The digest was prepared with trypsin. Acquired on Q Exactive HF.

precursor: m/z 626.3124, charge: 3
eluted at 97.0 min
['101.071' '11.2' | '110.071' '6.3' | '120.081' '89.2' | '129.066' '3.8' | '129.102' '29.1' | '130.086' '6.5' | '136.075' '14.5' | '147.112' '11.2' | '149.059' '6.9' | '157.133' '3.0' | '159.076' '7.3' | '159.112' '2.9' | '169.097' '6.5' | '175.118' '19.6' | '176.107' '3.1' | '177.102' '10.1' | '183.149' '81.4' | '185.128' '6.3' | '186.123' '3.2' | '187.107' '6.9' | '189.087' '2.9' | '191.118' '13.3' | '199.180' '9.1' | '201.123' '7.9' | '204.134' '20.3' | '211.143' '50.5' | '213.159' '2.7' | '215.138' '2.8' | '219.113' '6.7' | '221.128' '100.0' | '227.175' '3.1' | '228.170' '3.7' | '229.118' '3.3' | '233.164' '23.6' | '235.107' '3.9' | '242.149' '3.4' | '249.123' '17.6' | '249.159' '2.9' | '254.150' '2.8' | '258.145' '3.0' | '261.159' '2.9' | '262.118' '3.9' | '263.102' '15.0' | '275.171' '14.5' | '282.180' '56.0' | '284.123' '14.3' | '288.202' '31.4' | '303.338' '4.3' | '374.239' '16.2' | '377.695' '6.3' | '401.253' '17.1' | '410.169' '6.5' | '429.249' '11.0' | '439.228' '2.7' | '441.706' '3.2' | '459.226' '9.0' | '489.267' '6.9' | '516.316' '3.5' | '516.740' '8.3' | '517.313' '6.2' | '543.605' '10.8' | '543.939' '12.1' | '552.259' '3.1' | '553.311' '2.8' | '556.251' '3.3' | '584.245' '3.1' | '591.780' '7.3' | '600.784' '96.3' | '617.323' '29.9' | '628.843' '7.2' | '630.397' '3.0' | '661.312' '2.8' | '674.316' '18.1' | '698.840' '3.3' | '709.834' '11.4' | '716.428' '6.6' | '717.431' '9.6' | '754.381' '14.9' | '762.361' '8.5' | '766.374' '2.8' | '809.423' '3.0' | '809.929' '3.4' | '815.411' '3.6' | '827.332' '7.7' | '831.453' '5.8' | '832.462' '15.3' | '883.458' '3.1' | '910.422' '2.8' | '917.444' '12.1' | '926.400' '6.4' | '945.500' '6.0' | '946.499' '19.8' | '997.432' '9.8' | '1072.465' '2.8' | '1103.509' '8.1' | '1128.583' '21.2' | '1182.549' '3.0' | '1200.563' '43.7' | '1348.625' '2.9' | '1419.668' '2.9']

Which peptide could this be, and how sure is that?
TFPLAFPADYHGADVAGK
Match probability: 99%

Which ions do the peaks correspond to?
147.112 (y1) | 204.134 (y2) | 275.171 (y3) | 374.239 (y4) | 489.267 (y5) | 617.323 (y7) | 754.381 (y8) | 377.695 (y8^2) | 917.444 (y9) | 459.226 (y9^2) | 516.740 (y10^2) | 1103.509 (y11) | 552.259 (y11^2) | 1200.563 (y12) | 600.784 (y12^2) | 674.316 (y13^2) | 709.834 (y14^2) | 766.374 (y15^2) | 543.605 (y16^3) | 249.123 (b2) | 129.102 (y1-H2O) | 130.086 (y1-NH3) | 186.123 (y2-H2O) | 187.107 (y2-NH3) | 258.145 (y3-NH3) | 1182.549 (y12-H2O) | 591.780 (y12-H2O^2) | 221.128 (a2) | 101.071 (internal GA-CO) | 129.066 (internal GA) | 157.133 (internal LA-CO) | 169.097 (internal PA) | 183.149 (internal PL-CO) | 185.128 (internal LA) | 191.118 (internal AF-CO) | 211.143 (internal PL) | 219.113 (internal AF) | 282.180 (internal PLA) | 284.123 (internal PAD) | 429.249 (internal FPLA) | 584.245 (internal PADYH) | 110.071 (imm(H)) | 120.081 (imm(F)) | 136.075 (imm(Y)) | 543.939 (y16^3 isotope)